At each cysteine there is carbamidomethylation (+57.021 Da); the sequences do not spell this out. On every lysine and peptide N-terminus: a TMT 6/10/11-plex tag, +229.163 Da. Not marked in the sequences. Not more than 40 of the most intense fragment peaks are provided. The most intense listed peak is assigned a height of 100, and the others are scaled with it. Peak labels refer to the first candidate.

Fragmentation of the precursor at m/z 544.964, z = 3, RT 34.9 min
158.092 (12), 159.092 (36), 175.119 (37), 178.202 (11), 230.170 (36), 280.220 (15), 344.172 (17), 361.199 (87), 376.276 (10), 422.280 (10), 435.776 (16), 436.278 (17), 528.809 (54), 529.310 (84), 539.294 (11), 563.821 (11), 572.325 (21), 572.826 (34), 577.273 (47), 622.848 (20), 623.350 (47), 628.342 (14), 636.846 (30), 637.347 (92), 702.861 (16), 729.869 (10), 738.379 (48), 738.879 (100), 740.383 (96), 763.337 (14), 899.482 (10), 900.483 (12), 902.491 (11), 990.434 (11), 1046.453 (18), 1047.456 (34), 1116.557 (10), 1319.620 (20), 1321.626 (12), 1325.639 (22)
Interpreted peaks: y1 +R at 175.119 | y2 +W at 361.199 | y4 +SE at 577.273 | y6 +AD at 763.337 | y9 +GPE at 1046.453 | b4++ at 435.776 | b6++ +AD at 528.809 | b7++ +S at 572.325 | b8++ +E at 636.846 | y1-NH3 at 158.092 | y2-NH3 at 344.172 | immonium W at 159.092 | intact tag at 230.170 | b4++ isotope at 436.278
Ranking: {"KGPEADSEWR": "very high"}
Modifications: only the fixed ones
Elemental formula: C66[13C]8H115N17[15N]2O22
Calculated monoisotopic mass: 1631.8673 Da
Share of listed intensity explained: 36%
Bond coverage: 6 of 9
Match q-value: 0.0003
Protein match: Eukaryotic translation initiation factor 3 subunit A (Eif3a, P23116)
Protein's organism: Mus musculus
Residues the ladder does not order: G2-E4, A5-D6

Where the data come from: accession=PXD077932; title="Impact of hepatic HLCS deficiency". The sample material stems from Mus musculus. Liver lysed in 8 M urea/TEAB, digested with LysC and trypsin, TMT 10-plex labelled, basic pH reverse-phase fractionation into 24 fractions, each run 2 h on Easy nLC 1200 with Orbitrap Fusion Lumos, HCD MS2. Proteins were proteolysed with trypsin. Mass spectrometer Orbitrap Fusion Lumos, fragmentation HCD.